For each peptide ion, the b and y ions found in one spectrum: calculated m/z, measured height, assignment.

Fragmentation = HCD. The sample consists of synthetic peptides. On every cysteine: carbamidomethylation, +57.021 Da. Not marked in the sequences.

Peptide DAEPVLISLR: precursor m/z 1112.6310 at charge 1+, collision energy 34
BEGIN PEAKS
m/z 175.119: 0.61 = y1
m/z 288.203: 0.08 = y2
m/z 316.114: 0.11 = b3
m/z 375.235: 0.07 = y3
m/z 413.167: 0.10 = b4
m/z 512.235: 0.21 = b5
m/z 601.403: 0.08 = y5
m/z 625.319: 0.26 = b6
m/z 738.403: 0.20 = b7
m/z 797.524: 0.90 = y7
m/z 997.604: 1.00 = y9
END PEAKS

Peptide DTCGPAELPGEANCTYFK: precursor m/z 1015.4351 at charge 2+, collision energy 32
BEGIN PEAKS
m/z 147.113: 0.03 = y1
m/z 217.082: 0.03 = b2
m/z 294.181: 0.06 = y2
m/z 377.113: 0.02 = b3
m/z 434.134: 0.04 = b4
m/z 457.245: 0.04 = y3
m/z 558.292: 0.04 = y4
m/z 593.763: 0.03 = y10++
m/z 602.224: 0.05 = b6
m/z 718.323: 0.06 = y5
m/z 731.266: 0.10 = b7
m/z 798.872: 0.01 = y14++
m/z 832.366: 0.06 = y6
m/z 844.351: 0.07 = b8
m/z 903.403: 0.09 = y7
m/z 1032.446: 0.03 = y8
m/z 1089.467: 0.08 = y9
m/z 1186.520: 1.00 = y10
m/z 1299.604: 0.19 = y11
m/z 1428.646: 0.05 = y12
m/z 1499.683: 0.02 = y13
m/z 1596.736: 0.04 = y14
m/z 1653.758: 0.02 = y15
END PEAKS

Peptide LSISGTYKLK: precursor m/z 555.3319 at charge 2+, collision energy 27
BEGIN PEAKS
m/z 147.113: 0.10 = y1
m/z 201.123: 0.39 = b2
m/z 260.197: 0.04 = y2
m/z 314.207: 0.04 = b3
m/z 388.292: 0.04 = y3
m/z 398.732: 0.07 = y7++
m/z 401.239: 0.07 = b4
m/z 455.274: 0.51 = y8++
m/z 498.790: 0.48 = y9++
m/z 551.355: 0.05 = y4
m/z 652.403: 0.05 = y5
m/z 709.424: 0.34 = y6
m/z 796.456: 1.00 = y7
m/z 850.467: 0.04 = b8
m/z 909.540: 0.41 = y8
m/z 963.551: 0.08 = b9
m/z 996.572: 0.28 = y9
END PEAKS